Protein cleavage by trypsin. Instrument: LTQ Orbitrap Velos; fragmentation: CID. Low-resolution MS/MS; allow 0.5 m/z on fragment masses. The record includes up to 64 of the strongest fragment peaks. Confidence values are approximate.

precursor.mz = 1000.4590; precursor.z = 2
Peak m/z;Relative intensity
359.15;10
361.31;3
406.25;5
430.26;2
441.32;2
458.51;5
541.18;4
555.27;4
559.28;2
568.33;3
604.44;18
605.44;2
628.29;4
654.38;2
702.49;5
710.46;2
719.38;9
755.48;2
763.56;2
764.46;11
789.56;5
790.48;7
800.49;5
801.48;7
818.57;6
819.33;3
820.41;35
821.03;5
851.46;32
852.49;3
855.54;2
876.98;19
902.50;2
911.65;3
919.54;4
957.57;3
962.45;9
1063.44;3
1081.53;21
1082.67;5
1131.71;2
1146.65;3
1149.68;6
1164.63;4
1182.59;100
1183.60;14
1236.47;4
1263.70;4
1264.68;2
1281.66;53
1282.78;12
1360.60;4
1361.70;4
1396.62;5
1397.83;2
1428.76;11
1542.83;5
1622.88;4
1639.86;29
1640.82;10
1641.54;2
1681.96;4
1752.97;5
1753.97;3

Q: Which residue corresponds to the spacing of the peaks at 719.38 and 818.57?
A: Delta = 99.19; match: valine (V) (residue mass 99.07).

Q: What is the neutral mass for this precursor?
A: The expression (m/z − 1.00728) × 2 evaluates to 1998.903 Da.

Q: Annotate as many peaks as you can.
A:
| m/z | ion |
|---|---|
| 361.31 | b3 |
| 406.25 | y4 |
| 430.26 | a4 |
| 555.27 | b5-17 |
| 604.44 | y6 |
| 605.44 | y6 M+1 |
| 702.49 | b6-17 |
| 719.38 | b6 |
| 764.46 | y7 |
| 790.48 | a7 |
| 800.49 | b7-18 |
| 801.48 | b7-17 |
| 818.57 | b7 |
| 820.41 | y15^2 |
| 851.46 | y8 |
| 852.49 | y8 M+1 |
| 876.98 | y16^2 |
| 902.50 | b8-17 |
| 919.54 | b8 |
| 962.45 | y9-18 |
| 1081.53 | y10 |
| 1082.67 | y10 M+1 |
| 1131.71 | b10-18 |
| 1149.68 | b10 |
| 1164.63 | y11-18 |
| 1182.59 | y11 |
| 1183.60 | y11 M+1 |
| 1263.70 | y12-18 |
| 1281.66 | y12 |
| 1282.78 | y12 M+1 |
| 1396.62 | b12 |
| 1428.76 | y13 |
| 1542.83 | y14 |
| 1622.88 | y15-17 |
| 1639.86 | y15 |
| 1640.82 | y15 M+1 |

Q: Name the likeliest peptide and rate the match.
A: SC[+57.0215]LPNFVTTESC[+57.0215]PTSATK
Match confidence: 99%